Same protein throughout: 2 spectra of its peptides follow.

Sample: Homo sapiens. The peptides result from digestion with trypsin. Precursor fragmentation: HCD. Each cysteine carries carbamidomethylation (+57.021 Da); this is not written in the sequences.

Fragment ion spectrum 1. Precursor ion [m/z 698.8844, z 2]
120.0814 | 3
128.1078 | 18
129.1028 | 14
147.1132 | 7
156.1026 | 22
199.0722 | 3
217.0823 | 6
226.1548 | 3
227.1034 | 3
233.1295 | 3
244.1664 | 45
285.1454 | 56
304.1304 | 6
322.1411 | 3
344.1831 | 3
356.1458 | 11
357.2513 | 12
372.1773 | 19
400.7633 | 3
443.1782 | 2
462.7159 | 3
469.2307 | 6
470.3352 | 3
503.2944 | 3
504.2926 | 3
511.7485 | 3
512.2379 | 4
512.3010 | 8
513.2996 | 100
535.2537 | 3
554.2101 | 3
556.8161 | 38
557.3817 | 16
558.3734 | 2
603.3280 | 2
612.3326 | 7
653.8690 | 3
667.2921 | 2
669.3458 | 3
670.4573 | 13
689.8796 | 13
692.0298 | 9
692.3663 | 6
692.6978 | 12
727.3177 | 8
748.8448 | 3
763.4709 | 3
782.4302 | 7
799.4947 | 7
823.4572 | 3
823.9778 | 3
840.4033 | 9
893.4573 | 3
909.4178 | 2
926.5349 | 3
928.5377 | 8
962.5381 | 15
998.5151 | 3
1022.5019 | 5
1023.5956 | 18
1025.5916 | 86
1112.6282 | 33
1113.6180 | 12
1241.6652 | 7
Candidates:
  (ac)-IESPEEISLLPK | almost certain, 99%
Peak annotations:
ion	m/z
a1	128.1078
y1-H2O	129.1028
y1	147.1132
b1	156.1026
internal ES-H2O	199.0722
internal ES	217.0823
y2-H2O	226.1548
internal PE	227.1034
y2	244.1664
b2	285.1454
a3	344.1831
internal PEE	356.1458
y3	357.2513
b3	372.1773
internal ESPE	443.1782
b4	469.2307
y4	470.3352
y9-H2O²⁺	504.2926
y9²⁺	513.2996
y10²⁺	556.8161
y11-H2O²⁺	612.3326
internal PEEISL	669.3458
y6	670.4573
precursor-H2O²⁺	689.8796
b6	727.3177
y7	799.4947
b7	840.4033
b8-H2O	909.4178
y8	928.5377
b9-H2O	1022.5019
y9	1025.5916
y10	1112.6282
y11	1241.6652

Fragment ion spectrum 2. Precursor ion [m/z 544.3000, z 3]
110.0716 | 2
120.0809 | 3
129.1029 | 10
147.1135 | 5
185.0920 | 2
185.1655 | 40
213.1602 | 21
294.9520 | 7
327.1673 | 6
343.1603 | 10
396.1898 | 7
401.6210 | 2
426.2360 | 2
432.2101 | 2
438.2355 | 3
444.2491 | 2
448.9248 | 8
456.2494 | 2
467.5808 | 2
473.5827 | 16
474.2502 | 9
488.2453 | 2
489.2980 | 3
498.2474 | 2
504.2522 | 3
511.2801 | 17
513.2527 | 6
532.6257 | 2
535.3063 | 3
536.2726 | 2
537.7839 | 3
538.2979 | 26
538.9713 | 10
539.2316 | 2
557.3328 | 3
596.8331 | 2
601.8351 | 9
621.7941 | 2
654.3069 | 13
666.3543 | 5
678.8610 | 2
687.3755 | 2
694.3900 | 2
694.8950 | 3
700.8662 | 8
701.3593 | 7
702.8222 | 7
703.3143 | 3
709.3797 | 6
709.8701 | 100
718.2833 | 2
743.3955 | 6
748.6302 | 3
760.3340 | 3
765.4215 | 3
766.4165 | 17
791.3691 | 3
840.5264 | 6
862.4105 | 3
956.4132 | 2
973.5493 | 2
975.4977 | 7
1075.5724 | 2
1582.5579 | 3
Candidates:
  VLSQ(deam)KVIAHSEYQK | almost certain, 99%
Peak annotations:
ion	m/z
immonium H	110.0716
y1-H2O	129.1029
y1	147.1135
a2	185.1655
b2	213.1602
y6²⁺	396.1898
y3	438.2355
internal SQ(deam)KV	444.2491
y12³⁺	473.5827
y8²⁺	488.2453
b9²⁺	489.2980
y13³⁺	511.2801
y9²⁺	537.7839
precursor-H2O³⁺	538.2979
b5	557.3328
y10²⁺	601.8351
y5	654.3069
y11²⁺	666.3543
b12²⁺	678.8610
y12-H2O²⁺	700.8662
y12-NH3²⁺	701.3593
y12²⁺	709.8701
y13²⁺	766.4165
y6	791.3691
b8	840.5264
y7	862.4105
y8	975.4977

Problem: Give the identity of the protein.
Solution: 5-formyltetrahydrofolate cyclo-ligase (MTHFS, P49914).

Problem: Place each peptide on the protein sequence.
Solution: VLSQKVIAHSEYQK (35-48), IESPEEISLLPK (95-106).

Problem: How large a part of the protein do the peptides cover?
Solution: The protein has 203 residues and they cover 26 of them (13%).